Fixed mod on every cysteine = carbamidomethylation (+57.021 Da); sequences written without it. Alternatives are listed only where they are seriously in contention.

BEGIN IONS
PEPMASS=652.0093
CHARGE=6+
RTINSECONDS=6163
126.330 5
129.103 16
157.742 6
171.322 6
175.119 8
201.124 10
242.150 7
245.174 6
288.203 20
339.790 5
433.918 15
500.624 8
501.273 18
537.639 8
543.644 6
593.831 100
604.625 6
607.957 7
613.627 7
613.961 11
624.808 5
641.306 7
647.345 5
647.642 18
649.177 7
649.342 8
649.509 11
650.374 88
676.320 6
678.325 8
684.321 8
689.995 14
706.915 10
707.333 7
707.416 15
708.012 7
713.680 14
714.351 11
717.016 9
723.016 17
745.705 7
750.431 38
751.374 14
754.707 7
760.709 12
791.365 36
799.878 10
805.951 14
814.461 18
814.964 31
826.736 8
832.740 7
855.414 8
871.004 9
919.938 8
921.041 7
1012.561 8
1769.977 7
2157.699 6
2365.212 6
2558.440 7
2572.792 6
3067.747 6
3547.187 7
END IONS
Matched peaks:
175.119 → y1 +R
288.203 → y2 +L
501.273 → y8^2
593.831 → y10^2 +GK
650.374 → y11^2 +I
433.918 → y11^3
706.915 → y12^2 +I
750.431 → y13^2 +S
500.624 → y13^3
814.461 → y14^2 +Q
871.004 → y15^2 +I
791.365 → b13^2
855.414 → b14^2 +K
919.938 → b15^2 +E
613.627 → b15^3
689.995 → b17^3 +TQ
723.016 → b18^3 +V
760.709 → b19^3 +I
805.951 → y14-NH3^2
201.124 → a2
649.177 → parent-NH3^6
242.150 → int IQ
613.961 → b15^3+i
649.342 → parent-NH3^6+i
649.509 → parent-NH3^6+2i
707.416 → y12^2+i
814.964 → y14^2+i
Rank 1: DLCRYMRGELTADKETQVIQSIIGKGIEREELR, 0.90
Modifications: only the fixed ones
Molecular formula: C165H280N50O55S2
Calculated mass: 3906.0092 Da
Error: +0.8 ppm
Matched intensity: 65%
Bonds covered: 13 of 32
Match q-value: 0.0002
Protein: LOW QUALITY PROTEIN: myosin-I heavy chain-like (LOC113506694, A0A7E5WYR6)
Order not shown by the fragments: D1-D13, T16-Q17, G24-K25, G26-E31

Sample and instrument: The analysed material came from Trichoplusia ni. Sample conditions: strain: High Five cells; material: purified recombinant human UBR4/KCMF1/CALM1 complex with copurified insect proteins; extract: HisTrap affinity and size-exclusion purification. The digest was prepared with Asp-N. Spectra were recorded on Orbitrap Exploris 480 using HCD fragmentation.